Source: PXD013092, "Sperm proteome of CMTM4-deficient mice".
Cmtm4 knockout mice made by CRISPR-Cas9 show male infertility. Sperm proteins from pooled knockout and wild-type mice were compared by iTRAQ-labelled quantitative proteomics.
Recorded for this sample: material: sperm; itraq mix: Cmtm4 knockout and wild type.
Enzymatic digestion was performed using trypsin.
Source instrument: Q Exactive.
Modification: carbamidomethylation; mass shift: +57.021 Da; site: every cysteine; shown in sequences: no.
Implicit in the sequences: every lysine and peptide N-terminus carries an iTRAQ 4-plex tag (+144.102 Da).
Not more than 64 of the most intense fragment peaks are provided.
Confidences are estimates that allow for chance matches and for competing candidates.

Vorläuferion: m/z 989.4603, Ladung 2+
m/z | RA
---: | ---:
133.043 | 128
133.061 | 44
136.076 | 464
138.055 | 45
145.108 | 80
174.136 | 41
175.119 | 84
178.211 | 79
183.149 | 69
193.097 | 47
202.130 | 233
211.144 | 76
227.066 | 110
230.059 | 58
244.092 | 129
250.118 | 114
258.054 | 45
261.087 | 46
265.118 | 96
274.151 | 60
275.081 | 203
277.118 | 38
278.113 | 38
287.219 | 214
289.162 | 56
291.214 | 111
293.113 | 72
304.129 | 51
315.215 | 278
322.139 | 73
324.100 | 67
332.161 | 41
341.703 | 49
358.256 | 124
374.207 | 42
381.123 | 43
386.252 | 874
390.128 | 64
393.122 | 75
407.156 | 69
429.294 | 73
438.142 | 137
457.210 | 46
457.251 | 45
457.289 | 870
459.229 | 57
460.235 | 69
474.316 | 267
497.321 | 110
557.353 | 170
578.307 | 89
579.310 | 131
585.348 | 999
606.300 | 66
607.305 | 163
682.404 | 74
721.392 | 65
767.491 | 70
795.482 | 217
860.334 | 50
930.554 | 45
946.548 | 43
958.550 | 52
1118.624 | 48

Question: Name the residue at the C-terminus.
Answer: Asparagine [N].

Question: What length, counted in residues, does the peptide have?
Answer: 16 residues in total.

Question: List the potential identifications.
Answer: GIAAQPLYTGYCNYEN
Probability correct: 99%
Also possible: none

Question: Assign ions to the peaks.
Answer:
* 585.348 = b5
* 386.252 = b3
* 457.289 = b4
* 136.076 = imm(Y)
* 315.215 = b2
* 202.130 = b1
* 795.482 = b7
* 287.219 = a2
* 275.081 = int(CN)
* 557.353 = a5
* 438.142 = int(YCN)
* 244.092 = y2-H2O
* 133.043 = imm(C(cam))
* 358.256 = a3
* 250.118 = int(NY-CO)
* 265.118 = int(YT)
* 145.108 = tag ion
* 211.144 = int(PL)
* 682.404 = b6
* 429.294 = a4
* 322.139 = int(YTG)
* 293.113 = int(YE)
* 767.491 = a7
* 183.149 = int(PL-CO)
* 407.156 = y3-H2O
* 324.100 = int(YC)
* 958.550 = b8
* 304.129 = int(YTG-H2O)
* 930.554 = a8
* 133.061 = y1
* 381.123 = int(GYC)
* 374.207 = int(PLY)
* 174.136 = a1
* 278.113 = int(NY)